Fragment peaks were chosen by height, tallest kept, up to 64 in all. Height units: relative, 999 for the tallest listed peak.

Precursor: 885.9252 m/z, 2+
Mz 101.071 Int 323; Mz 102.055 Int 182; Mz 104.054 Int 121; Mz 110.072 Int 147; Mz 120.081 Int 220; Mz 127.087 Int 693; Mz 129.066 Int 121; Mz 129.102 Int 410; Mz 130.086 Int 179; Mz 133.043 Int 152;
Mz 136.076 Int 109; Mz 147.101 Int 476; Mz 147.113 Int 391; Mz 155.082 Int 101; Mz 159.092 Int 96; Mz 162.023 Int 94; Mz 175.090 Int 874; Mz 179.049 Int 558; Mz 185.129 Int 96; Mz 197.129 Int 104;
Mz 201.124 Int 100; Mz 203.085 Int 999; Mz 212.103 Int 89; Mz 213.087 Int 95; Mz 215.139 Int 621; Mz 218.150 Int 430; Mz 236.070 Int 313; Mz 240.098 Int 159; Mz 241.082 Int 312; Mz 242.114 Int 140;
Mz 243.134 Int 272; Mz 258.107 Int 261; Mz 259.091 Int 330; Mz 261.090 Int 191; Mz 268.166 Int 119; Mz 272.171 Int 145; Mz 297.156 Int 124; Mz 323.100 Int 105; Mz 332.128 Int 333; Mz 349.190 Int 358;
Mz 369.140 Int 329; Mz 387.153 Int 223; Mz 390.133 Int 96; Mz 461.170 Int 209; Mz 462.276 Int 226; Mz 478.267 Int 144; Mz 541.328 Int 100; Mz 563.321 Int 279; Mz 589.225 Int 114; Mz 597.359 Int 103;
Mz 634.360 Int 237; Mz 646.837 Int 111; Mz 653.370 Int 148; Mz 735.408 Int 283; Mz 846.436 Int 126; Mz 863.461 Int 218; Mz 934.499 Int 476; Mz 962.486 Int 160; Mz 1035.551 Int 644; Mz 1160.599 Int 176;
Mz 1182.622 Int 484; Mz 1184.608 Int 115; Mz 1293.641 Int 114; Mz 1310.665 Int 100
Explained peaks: 147.113 y1 +K, 218.150 y2 +A, 349.190 y3 +M, 462.276 y4 +L, 563.321 y5 +T, 634.360 y6 +A, 735.408 y7 +T, 863.461 y8 +Q, 934.499 y9 +A, 1035.551 y10 +T, 1182.622 y11 +F, 203.085 b2 +AM, 332.128 b3 +E, 461.170 b4 +E, 589.225 b5 +Q, 129.102 y1-H2O, 130.086 y1-NH3, 201.124 y2-NH3, 846.436 y8-NH3, 1293.641 y12-NH3, 646.837 y12-H2O++, 175.090 a2, 197.129 int TL-H2O, 215.139 int TL, 240.098 int EQ-H2O, 241.082 int EE-H2O, 258.107 int EQ, 259.091 int EE, 261.090 int ME, 369.140 int EEQ-H2O, 387.153 int EEQ, 390.133 int MEE, 101.071 immonium Q, 102.055 immonium E, 104.054 immonium M, 120.081 immonium F
Ranking:
1) AMEEQFTAQTATLMAK, 99%
Mass error: +1.7 ppm
Matched intensity: 68%
Protein match: Central apparatus associated protein C1a-34 (CHLRE_06g256450v5, Q45QX4)
Protein positions: 245-260
Precursor neutral mass: 1769.836 Da
Order taken from the database: A1-M2

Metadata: Taxon: Chlamydomonas reinhardtii. Experimental condition: strain: 21gr (CC-1690, mt+); genotype: wild type; material: cilia. Peptides were generated by digestion with trypsin. Precursors were fragmented using HCD; instrument: Q Exactive HF.